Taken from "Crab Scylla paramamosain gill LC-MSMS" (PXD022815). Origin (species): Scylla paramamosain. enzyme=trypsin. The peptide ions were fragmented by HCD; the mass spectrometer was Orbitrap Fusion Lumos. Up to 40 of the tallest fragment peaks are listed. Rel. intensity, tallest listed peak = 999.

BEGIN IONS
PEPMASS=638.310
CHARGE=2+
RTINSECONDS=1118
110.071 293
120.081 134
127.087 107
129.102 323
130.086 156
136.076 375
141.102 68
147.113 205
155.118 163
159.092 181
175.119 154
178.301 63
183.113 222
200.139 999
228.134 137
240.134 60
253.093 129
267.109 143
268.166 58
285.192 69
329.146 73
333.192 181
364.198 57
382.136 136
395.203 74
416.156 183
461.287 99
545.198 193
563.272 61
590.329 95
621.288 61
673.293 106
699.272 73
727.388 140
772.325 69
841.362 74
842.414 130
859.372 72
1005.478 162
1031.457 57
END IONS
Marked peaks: no assignments
Match: no confident match